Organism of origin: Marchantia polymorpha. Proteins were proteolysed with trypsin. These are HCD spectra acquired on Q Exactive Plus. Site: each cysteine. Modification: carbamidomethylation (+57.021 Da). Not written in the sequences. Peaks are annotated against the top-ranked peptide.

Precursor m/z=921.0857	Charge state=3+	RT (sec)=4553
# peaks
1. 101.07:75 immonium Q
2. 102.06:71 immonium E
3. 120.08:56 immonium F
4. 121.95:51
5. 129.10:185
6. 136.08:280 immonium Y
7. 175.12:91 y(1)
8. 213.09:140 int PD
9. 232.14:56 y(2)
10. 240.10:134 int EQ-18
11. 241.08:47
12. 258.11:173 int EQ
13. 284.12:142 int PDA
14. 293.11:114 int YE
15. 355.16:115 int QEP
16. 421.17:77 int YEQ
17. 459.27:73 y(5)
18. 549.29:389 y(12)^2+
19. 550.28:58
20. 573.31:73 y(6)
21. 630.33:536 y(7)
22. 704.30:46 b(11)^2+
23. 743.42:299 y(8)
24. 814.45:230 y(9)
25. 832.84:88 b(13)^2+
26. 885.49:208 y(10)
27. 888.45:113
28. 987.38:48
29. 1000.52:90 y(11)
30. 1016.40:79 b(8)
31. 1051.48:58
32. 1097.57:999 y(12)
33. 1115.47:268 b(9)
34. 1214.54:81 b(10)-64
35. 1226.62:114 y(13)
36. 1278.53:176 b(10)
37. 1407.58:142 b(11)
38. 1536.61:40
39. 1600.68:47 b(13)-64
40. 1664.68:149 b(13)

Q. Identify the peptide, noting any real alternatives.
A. KFGYEM(ox)EDVYEQEPDAALGNGGLGR
Reliability: 0.99
Competing matches: -

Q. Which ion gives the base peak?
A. At m/z 1097.57 the ion is y(12), which denotes the last 12 residues (PDAALGNGGLGR), charge 1+.

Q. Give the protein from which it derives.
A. Alpha-1,4 glucan phosphorylase (AXG93_4145s1050, A0A176WM91), residues 178 to 202.

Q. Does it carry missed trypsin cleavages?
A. 1, on the C-terminal side of K1.

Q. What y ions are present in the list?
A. y1, y2, y5, y6, y7, y8, y9, y10, y11, y12 and y13.